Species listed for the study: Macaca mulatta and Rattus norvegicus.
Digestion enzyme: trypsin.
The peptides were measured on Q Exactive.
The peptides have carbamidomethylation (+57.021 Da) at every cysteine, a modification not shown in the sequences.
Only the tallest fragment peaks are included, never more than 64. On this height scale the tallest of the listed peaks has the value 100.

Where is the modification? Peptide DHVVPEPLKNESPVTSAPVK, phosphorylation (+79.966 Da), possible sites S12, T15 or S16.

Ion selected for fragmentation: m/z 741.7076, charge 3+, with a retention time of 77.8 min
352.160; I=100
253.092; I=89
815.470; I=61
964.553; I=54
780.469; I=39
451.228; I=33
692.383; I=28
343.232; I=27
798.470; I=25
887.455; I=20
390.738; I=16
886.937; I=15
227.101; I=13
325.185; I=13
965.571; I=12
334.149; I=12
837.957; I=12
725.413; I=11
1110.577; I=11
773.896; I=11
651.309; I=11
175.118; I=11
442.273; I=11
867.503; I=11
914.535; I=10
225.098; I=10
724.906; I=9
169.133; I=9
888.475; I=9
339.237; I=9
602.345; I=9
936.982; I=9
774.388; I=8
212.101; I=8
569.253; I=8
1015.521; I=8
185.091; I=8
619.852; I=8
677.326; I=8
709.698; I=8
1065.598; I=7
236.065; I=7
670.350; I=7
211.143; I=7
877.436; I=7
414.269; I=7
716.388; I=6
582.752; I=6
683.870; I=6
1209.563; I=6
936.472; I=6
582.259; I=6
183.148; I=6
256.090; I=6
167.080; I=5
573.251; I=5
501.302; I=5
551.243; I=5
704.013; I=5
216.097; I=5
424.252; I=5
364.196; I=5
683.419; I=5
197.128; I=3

It is S12, and not T15, that fits y6 at 602.345 and y8 at 798.470. The site that agrees with y5 at 501.302, y6 at 602.345 and y8 at 798.470 is S12 and not S16. The modified residue is S12: DHVVPEPLKNES(ph)PVTSAPVK.

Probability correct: 99%
Fragment matches: 169.133: int(VP-28), 183.148: int(PL-28), 197.128: int(VP), 211.143: int(PL), 225.098: a2, 227.101: int(PE), 253.092: b2, 334.149: b3-18, 339.237: int(PLK), 343.232: y3, 352.160: b3, 390.738: y8-18(2+), 414.269: y4, 451.228: b4, 501.302: y5, 602.345: y6, 677.326: b6, 724.906: y14-98(2+), 725.413: y14-98(2+) 13C, 773.896: y14(2+), 774.388: b7, 780.469: y8-18, 798.470: y8, 837.957: y16-98(2+), 867.503: y9-98, 886.937: y16(2+), 887.455: b8, 936.472: y17(2+), 936.982: y17(2+) 13C, 1110.577: y11-98